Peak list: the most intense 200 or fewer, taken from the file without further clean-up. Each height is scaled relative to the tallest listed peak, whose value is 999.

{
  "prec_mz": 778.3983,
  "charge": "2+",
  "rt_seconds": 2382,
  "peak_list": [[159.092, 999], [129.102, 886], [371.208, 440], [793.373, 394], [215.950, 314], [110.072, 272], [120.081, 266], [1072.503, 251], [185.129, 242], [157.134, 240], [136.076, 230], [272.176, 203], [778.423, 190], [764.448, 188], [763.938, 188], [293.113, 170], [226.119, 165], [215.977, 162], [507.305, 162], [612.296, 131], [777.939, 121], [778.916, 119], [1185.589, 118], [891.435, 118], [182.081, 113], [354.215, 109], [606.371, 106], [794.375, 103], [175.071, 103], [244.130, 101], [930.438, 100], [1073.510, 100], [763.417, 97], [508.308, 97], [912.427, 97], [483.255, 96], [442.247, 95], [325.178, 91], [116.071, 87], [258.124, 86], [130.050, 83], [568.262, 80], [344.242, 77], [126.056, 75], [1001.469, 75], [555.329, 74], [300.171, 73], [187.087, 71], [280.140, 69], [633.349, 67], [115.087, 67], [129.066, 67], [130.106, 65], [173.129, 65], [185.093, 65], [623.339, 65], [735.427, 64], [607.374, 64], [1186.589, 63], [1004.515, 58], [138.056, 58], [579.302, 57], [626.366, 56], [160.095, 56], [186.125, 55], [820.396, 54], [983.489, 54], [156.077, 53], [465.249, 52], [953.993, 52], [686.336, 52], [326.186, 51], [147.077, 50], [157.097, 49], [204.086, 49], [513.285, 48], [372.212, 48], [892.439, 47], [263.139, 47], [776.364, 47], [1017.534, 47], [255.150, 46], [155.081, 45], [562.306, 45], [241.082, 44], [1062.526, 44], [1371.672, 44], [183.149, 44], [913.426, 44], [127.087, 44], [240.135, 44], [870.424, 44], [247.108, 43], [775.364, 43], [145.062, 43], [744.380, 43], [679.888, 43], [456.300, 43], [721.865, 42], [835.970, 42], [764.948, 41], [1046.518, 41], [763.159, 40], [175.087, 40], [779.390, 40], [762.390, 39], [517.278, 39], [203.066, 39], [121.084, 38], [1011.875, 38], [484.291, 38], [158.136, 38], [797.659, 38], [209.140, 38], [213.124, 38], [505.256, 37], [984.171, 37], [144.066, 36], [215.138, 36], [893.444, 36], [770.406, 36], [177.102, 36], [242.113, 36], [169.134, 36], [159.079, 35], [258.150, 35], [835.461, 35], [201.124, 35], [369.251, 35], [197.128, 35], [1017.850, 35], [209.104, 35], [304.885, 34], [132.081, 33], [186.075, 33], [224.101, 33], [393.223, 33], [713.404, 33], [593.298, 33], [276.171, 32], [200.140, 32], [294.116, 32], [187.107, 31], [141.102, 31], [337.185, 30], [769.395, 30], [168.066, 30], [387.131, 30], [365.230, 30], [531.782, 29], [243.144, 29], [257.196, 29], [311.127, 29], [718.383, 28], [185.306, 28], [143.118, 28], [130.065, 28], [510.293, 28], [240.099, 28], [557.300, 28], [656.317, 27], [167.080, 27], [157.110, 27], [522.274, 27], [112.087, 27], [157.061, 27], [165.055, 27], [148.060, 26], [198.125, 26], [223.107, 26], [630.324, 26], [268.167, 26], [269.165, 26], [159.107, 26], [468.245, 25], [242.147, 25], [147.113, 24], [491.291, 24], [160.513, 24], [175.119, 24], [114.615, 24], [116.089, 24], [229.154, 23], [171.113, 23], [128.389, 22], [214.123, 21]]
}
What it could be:
- LAWIAAHPQKEEY (almost certain)
Mods: none | Formula: C73H106N18O20 | Calculated mass: 1554.7831 Da | Bonds covered: 9 of 12 | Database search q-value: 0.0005 | Protein match: Pupal cuticle protein Edg-78E (HERILL_LOCUS13156, A0A7R8V1D0) | Location: 112-124 | Species: Hermetia illucens | Precursor neutral mass: 1554.782 Da | Residues whose order the peaks leave open: L1-A2, P8-Q9, K10-E11
Peaks accounted for: 159.092 imm. W, 371.208 b3, 793.373 y6, 110.072 imm. H, 1072.503 y9, 185.129 b2, 157.134 a2, 136.076 imm. Y, 272.176 internal-WI-CO, 293.113 y2-H2O, 226.119 internal-PQ, 612.296 internal-PQKEE, 1185.589 y10, 182.081 y1, 354.215 internal-PQK, 794.375 y6 M+1, 930.438 y7, 1073.510 y9 M+1, 912.427 y7-H2O, 483.255 internal-PQKE, 442.247 internal-AWIA, 258.124 internal-AW, 568.262 y4, 1001.469 y8, 555.329 b5, 300.171 internal-WI, 280.140 internal-AAH, 623.339 b11++, 1186.589 y10 M+1, 626.366 b6, 160.095 imm. W M+1, 686.336 y11++, 372.212 b3 M+1, 1371.672 y11, 913.426 y7-H2O M+1, 775.364 y6-H2O, 456.300 a4, 484.291 b4, 158.136 a2 M+1, 209.104 internal-AH, 393.223 internal-IAAH, 593.298 y10++, 294.116 y2-H2O M+1, 769.395 precursor-H2O++, 311.127 y2, 198.125 internal-PQ-CO

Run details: Sample organism: Hermetia illucens. The peptides were analyzed without enzymatic digestion. Setup: Q Exactive HF-X, HCD.